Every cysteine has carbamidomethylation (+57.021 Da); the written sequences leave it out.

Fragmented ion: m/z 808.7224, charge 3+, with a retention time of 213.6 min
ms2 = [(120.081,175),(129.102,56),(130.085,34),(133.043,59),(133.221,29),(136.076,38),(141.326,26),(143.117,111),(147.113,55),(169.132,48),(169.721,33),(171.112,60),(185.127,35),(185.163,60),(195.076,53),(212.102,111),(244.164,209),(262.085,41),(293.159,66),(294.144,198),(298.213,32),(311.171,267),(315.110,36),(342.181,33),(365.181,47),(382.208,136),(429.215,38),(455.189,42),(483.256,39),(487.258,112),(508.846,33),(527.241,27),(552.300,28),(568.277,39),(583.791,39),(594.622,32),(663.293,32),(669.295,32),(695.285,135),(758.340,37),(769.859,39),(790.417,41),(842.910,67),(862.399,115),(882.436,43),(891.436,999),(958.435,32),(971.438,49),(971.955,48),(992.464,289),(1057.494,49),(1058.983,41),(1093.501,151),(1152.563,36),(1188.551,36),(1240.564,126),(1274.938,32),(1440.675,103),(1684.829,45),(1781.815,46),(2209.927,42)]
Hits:
- NPVATCPPFSLFTPHQCPEPK, probability 0.99
Molecular formula: C109H162N28O31S2
Calculated monoisotopic mass: 2423.1402 Da
Error: +2.1 ppm
Explained intensity: 73%
Cleavages seen: 13 of 20
Neutral mass: 2423.145 Da
Peaks accounted for: 147.113: y1+, 244.164: y2+, 758.340: y6+, 992.464: y8+, 1093.501: y9+, 1240.564: y10+, 1440.675: y12+, 1684.829: y14+, 842.910: y14++, 891.436: y15++, 971.438: y16++, 1057.494: y18++, 212.102: b2+, 311.171: b3+, 382.208: b4+, 483.256: b5+, 129.102: y1-H2O+, 130.085: y1-NH3+, 882.436: y15-H2O++, 195.076: b2-NH3+, 293.159: b3-H2O+, 294.144: b3-NH3+, 365.181: b4-NH3+, 143.117: int(VA-CO), 171.112: int(VA), 262.085: int(TC), 342.181: int(PPF), 429.215: int(PPFS), 120.081: imm. F, 133.043: imm. C(cam)

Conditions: In terms of species, the sample is from Homo sapiens. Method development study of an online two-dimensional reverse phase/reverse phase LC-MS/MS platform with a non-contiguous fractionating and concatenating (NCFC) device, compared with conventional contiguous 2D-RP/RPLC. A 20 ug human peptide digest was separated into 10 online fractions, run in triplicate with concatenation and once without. Conditions of this sample: fraction: 06. Protease: trypsin. MS2 fragmentation method: HCD.